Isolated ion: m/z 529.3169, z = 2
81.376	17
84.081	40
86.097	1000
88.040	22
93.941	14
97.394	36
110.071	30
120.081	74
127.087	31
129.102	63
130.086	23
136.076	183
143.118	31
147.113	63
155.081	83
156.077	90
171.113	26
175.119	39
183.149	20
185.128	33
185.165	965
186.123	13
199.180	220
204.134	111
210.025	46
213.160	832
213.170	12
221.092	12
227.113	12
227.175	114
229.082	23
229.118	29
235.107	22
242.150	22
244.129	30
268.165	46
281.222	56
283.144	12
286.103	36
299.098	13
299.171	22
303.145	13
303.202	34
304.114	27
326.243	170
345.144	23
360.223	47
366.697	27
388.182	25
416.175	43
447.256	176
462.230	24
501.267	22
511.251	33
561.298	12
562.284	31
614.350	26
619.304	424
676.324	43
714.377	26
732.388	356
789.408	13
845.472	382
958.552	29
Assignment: VIILGDSGVGK
Est. probability: 98%
Mods: none | Formula: C47H84N12O15 | Calculated mass: 1056.6179 Da | Mass error: +1.3 ppm | Share of listed intensity explained: 80% | Bonds covered: 10 of 10 | Protein's organism: Porites lobata | Order not fixed by the main ion series: none
Peak identities: 147.113: y(1), 204.134: y(2), 303.202: y(3), 360.223: y(4), 447.256: y(5), 562.284: y(6), 619.304: y(7), 732.388: y(8), 366.697: y(8)^2, 845.472: y(9), 958.552: y(10), 213.160: b(2), 326.243: b(3), 129.102: y(1)-18, 130.086: y(1)-17, 186.123: y(2)-18, 714.377: y(8)-18, 185.165: a(2), 143.118: LG-28 internal, 171.113: LG internal, 199.180: II-28 internal, 227.175: II internal, 244.129: SGV internal, 84.081: imm(K-17), 86.097: imm(L/I), 88.040: imm(D)
Apparently also in the isolation window: GPLLDVATDR (2+, m/z 528.79): 155.081: b(2), 175.119: y(1), 268.165: b(3), 462.230: y(4), 561.298: y(5), 676.324: y(6), 789.408: y(7)

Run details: Species: Porites lobata. The sample: material: coral fragment; extract: host S9 post-mitochondrial protein fraction, tryptic digest. The protease used was trypsin. How were the spectra acquired? On Q Exactive, using HCD.